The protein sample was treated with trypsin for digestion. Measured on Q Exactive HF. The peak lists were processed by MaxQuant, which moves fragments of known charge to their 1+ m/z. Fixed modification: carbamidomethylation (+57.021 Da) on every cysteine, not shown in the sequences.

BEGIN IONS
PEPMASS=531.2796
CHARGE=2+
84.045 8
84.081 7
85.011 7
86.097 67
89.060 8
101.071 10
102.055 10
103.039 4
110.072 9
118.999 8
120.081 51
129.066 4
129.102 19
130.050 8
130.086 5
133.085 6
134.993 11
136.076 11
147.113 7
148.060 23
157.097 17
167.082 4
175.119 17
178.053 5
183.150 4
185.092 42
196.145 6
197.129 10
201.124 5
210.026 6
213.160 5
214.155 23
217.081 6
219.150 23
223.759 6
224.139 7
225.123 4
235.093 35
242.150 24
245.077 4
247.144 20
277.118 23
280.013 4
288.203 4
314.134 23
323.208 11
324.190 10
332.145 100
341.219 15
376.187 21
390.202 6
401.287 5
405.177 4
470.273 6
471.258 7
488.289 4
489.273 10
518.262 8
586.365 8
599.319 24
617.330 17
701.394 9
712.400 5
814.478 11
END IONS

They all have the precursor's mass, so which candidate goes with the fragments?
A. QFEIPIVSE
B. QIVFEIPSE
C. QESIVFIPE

Answer: B
Matched b and y ions: 4 for A, 7 for B and 1 for C.

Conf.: 99%
Peak annotations: [(84.045, "imm E-H2O"), (86.097, "imm L/I"), (101.071, "a(1)"), (102.055, "imm E"), (120.081, "imm F"), (130.050, "y(1)-H2O"), (148.060, "y(1)"), (157.097, "internal PS-CO"), (167.082, "internal PS-H2O"), (185.092, "internal PS"), (213.160, "internal IV"), (214.155, "a(2)"), (217.081, "y(2)-H2O"), (219.150, "internal VF-CO"), (224.139, "b(2)-H2O"), (225.123, "b(2)-NH3"), (235.093, "y(2)"), (242.150, "b(2)"), (247.144, "internal VF"), (277.118, "internal FE"), (314.134, "y(3)-H2O"), (323.208, "b(3)-H2O"), (324.190, "b(3)-NH3"), (332.145, "y(3)"), (341.219, "b(3)"), (376.187, "internal VFE"), (390.202, "internal FEI"), (470.273, "b(4)-H2O"), (471.258, "b(4)-NH3"), (488.289, "b(4)"), (489.273, "internal IVFE"), (599.319, "b(5)-H2O"), (617.330, "b(5)"), (712.400, "b(6)-H2O")]